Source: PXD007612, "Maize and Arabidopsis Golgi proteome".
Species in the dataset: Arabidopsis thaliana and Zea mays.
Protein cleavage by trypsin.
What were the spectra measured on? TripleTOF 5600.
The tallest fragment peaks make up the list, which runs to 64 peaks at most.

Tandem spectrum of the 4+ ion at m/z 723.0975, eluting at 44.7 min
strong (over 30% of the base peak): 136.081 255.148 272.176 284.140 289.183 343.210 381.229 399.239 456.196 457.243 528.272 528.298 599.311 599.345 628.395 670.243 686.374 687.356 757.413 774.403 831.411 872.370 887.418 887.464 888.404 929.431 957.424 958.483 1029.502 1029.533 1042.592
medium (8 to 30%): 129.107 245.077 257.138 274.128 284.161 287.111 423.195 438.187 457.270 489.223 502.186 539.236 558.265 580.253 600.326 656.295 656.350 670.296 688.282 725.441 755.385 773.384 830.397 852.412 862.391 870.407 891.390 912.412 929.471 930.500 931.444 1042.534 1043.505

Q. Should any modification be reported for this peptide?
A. No, nothing to report.

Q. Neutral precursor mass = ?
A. It is 2888.361 Da, since (m/z − 1.00728) × 4 gives that value.

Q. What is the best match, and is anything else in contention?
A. GDNQSWKILPWGDEAYAAGGSSAANAPR
ID confidence: 99%
Not ruled out: none

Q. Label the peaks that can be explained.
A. internal DE (245.077), y2-NH3 (255.148), y2 (272.176), internal PW (284.140), y3 (343.210), y4 (457.243), b5 (502.186), y5 (528.298), y6 (599.311), b6-H2O (670.243), y7 (686.374), b6 (688.282), y8-H2O (755.385), y8 (773.384), y9 (830.397), y10-NH3 (870.407), y10 (887.418), b8-NH3 (912.412), b8 (929.431), b17-H2O²⁺ (957.424), y11 (958.483), y12 (1029.502), b9 (1042.534)

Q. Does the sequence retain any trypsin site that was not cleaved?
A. 1 (after K7).

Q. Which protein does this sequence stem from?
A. Hydroxyproline-rich glycoprotein family protein (ZEAMMB73_Zm00001d028998, A0A1D6K1B9, Zea mays), residues 160 to 187; the same sequence is also encoded elsewhere (other genes: 2).

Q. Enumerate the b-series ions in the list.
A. b5, b6, b8 and b9.

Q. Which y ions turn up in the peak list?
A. y2, y3, y4, y5, y6, y7, y8, y9, y10, y11 and y12.